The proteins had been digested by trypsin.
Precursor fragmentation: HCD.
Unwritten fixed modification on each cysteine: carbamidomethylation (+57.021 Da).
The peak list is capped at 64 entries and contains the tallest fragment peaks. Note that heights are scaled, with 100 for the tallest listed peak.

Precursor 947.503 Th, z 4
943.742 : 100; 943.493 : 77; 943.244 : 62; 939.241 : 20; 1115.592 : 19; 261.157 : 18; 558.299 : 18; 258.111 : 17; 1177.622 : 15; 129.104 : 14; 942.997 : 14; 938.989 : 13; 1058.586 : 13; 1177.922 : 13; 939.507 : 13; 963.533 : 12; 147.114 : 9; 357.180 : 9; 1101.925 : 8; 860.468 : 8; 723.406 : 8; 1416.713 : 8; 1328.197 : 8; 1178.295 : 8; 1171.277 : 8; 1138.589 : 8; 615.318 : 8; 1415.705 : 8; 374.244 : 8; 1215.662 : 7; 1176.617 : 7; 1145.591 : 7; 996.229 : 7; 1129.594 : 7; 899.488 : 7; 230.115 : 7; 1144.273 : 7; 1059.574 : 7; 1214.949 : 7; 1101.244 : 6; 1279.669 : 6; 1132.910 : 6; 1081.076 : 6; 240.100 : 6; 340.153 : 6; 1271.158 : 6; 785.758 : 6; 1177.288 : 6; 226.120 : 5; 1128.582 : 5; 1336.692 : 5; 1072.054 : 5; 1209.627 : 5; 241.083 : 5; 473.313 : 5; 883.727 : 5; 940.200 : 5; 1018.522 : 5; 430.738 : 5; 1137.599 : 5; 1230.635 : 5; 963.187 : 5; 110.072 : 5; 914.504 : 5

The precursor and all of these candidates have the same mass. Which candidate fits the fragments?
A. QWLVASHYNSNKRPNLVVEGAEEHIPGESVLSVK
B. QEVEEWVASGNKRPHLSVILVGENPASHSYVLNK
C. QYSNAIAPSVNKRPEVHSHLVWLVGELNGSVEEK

B

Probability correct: 99%
Marked peaks: 110.07 = imm H, 129.10 = y1-H2O+, 147.11 = y1+, 230.12 = a2+, 240.10 = b2-H2O+, 241.08 = b2-NH3+, 258.11 = b2+, 261.16 = y2+, 340.15 = b3-NH3+, 357.18 = b3+, 374.24 = y3+, 430.74 = y7++, 473.31 = y4+, 558.30 = y10++, 615.32 = y11++, 723.41 = y6+, 860.47 = y7+, 939.51 = y26+++, 943.00 = p-H2O++++, 943.24 = p-NH3++++, 943.49 = p-NH3++++ 13C, 943.74 = p-NH3++++ 13C2, 963.19 = y27+++, 996.23 = y28+++, 1018.52 = y9+, 1072.05 = b19-NH3++, 1101.24 = y30+++, 1115.59 = y10+, 1128.58 = b20-NH3++, 1137.60 = y21++, 1138.59 = b31+++, 1144.27 = y31+++, 1177.29 = y32+++, 1177.62 = b21-H2O++, 1215.66 = y22++, 1271.16 = b23-NH3++, 1279.67 = b23++, 1328.20 = b24-NH3++, 1336.69 = b24++, 1415.71 = y13+, 1416.71 = y13+ 13C